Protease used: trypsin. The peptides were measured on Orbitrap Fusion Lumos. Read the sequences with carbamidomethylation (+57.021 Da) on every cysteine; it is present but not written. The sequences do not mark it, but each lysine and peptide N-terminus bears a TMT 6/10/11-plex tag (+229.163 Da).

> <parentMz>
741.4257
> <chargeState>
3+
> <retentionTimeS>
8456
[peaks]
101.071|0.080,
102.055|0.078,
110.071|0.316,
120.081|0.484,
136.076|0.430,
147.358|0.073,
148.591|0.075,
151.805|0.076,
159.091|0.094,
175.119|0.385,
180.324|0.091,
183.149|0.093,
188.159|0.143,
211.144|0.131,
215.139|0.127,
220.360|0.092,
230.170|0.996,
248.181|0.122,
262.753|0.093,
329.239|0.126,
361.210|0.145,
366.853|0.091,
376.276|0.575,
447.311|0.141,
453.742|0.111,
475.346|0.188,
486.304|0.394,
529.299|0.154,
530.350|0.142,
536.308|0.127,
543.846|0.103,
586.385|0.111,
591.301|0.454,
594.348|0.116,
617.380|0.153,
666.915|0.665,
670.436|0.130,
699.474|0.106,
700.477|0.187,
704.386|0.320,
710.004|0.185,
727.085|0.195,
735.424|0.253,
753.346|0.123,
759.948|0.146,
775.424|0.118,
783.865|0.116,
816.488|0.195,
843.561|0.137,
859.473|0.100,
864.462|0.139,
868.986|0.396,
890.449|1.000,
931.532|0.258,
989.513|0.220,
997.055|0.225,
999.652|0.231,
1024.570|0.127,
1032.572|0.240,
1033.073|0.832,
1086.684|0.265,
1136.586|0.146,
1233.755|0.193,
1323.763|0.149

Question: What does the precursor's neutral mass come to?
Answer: The expression (m/z − 1.00728) × 3 evaluates to 2221.255 Da.

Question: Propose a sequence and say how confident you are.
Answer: MTELADVFSGVKPLTR, 99%

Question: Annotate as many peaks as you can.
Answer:
imm E 102.055
imm F 120.081
y1 175.119
int(PL-28) 183.149
int(PL) 211.144
int(LT) 215.139
cleaved tag 230.170
b1 361.210
y4 486.304
y8^2+ 543.846
b3 591.301
y9^2+ 617.380
y10^2+ 666.915
b4 704.386
precursor-18^3+ 735.424
y12^2+ 759.948
b5 775.424
y13^2+ 816.488
y5 843.561
b12^2+ 868.986
b6 890.449
y15^2+ 931.532
b7 989.513
y7 999.652
b15^2+ 1024.570
y8 1086.684
b8 1136.586
y9 1233.755

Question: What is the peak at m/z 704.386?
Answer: The signal at m/z 704.386 corresponds to b4, namely the first 4 residues (MTEL), charge 1+.

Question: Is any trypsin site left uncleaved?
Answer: It has none.